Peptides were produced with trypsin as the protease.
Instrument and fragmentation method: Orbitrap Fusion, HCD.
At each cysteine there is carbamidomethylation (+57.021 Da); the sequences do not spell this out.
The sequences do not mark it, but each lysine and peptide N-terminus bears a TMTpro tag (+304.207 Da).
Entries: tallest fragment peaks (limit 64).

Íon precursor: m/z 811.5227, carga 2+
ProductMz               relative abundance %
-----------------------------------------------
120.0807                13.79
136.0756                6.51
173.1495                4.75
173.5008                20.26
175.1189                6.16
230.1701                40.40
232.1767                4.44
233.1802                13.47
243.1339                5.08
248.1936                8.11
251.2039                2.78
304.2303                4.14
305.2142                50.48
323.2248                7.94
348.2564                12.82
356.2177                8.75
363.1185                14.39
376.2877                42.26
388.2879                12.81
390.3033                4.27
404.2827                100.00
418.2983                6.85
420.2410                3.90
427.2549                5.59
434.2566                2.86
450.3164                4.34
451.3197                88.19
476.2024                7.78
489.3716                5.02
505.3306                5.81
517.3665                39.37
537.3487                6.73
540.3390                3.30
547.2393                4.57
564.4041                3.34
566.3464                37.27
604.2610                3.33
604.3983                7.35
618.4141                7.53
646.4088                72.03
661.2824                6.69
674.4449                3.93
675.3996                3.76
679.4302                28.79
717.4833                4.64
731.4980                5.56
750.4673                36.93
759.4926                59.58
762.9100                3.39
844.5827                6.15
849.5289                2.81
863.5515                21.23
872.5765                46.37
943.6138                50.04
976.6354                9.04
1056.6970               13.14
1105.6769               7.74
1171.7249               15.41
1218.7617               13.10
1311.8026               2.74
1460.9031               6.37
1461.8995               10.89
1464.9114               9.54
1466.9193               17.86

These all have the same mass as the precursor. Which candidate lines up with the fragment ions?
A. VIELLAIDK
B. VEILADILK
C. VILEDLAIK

A fits best.

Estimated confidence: very high
Ion assignments:
int. IE 243.1339
tag ion 305.2142
int. IEL 356.2177
a1 376.2877
b1 404.2827
int. ELLA 427.2549
y1 451.3197
a2 489.3716
b2 517.3665
y2 566.3464
a3 618.4141
b3 646.4088
y3 679.4302
a4 731.4980
y4 750.4673
b4 759.4926
a5 844.5827
y5 863.5515
b5 872.5765
b6 943.6138
y6 976.6354
b7 1056.6970
y7 1105.6769
b8 1171.7249
y8 1218.7617